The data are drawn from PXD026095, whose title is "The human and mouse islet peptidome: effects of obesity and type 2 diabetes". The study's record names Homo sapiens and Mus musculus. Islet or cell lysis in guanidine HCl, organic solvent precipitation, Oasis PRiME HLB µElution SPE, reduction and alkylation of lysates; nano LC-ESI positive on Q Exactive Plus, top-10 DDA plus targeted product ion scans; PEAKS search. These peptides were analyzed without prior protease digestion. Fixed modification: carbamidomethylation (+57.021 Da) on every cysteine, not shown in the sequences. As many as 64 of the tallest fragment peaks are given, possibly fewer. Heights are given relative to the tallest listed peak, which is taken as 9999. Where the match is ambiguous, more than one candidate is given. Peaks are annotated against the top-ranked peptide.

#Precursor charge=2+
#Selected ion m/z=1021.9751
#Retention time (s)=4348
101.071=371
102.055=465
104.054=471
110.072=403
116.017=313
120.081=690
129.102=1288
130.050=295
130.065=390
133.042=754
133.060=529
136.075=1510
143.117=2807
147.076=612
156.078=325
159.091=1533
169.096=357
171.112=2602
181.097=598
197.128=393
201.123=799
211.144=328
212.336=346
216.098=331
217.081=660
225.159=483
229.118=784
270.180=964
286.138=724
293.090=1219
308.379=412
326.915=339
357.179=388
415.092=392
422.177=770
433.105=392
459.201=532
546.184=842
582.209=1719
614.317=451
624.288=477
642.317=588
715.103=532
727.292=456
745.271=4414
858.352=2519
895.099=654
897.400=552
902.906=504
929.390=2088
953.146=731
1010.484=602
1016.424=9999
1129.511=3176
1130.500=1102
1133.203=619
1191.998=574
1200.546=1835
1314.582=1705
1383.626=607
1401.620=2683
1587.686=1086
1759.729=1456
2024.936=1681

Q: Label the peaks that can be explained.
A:
y3: 422.177
y4: 582.209
y5: 745.271
y6: 858.352
y7: 929.390
y8: 1016.424
y9: 1129.511
y10: 1200.546
y11: 1314.582
y12: 1401.620
y13: 1587.686
y15: 1759.729
b2: 171.112
b6: 642.317
y12-H2O: 1383.626
b9-NH3: 897.400
b10-NH3: 1010.484
a2: 143.117
IS internal: 201.123
LGD internal: 286.138
C(cam) immonium: 133.042
Y immonium: 136.075
W immonium: 159.091

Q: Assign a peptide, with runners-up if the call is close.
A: GILGDWSNAISALYCRCS
Match confidence: confident